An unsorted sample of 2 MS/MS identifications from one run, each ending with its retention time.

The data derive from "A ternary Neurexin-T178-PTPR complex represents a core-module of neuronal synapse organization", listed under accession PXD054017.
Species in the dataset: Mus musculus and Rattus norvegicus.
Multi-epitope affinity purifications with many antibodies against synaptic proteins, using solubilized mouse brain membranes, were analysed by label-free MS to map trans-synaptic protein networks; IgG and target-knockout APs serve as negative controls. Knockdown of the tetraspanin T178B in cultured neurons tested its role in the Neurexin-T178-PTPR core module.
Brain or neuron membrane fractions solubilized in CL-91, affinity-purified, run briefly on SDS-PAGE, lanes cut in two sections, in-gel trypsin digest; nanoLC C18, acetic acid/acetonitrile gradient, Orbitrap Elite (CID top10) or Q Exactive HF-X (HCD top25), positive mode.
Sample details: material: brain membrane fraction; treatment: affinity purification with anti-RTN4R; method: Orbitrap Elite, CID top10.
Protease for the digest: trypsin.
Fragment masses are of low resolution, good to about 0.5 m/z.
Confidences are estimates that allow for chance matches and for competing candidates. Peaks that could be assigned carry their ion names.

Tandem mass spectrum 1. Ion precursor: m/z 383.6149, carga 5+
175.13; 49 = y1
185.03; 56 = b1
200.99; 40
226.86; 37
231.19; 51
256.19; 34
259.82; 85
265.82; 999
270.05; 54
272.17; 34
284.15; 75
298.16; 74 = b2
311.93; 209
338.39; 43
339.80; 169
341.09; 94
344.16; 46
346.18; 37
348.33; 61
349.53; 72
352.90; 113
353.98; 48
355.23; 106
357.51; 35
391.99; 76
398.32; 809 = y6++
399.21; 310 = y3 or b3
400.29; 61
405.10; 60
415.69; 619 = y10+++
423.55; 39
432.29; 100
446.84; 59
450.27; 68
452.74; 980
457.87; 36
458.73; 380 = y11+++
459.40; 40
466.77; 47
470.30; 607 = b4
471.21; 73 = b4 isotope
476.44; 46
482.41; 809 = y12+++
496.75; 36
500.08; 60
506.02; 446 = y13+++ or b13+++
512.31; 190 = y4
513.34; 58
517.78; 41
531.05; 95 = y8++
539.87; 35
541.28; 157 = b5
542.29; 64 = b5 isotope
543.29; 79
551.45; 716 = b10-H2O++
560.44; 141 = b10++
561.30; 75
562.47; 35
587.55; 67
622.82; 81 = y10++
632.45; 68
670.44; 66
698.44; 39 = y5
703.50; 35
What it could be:
1. [Formyl]-RITAAEALKHPWISHR (0.85)
Retention time: 46.2 min

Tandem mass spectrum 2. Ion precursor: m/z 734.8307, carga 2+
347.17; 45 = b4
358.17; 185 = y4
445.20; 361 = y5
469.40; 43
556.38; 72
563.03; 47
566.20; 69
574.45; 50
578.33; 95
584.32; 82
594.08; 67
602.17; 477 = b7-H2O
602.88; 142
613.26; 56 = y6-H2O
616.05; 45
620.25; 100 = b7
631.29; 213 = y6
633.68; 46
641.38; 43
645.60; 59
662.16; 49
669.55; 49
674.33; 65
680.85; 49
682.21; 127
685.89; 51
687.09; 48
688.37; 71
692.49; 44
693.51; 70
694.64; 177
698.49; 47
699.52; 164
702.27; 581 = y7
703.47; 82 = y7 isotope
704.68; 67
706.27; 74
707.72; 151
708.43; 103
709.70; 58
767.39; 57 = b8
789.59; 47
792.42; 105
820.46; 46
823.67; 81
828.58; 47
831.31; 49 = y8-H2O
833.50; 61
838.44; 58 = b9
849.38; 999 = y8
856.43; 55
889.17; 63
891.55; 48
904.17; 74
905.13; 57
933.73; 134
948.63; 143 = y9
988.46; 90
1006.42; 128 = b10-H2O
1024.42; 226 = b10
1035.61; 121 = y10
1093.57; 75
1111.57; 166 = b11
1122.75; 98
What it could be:
1. DSGSSSVFAE[Carbamidomethyl]SPGGK (0.90)
Retention time: 34.8 min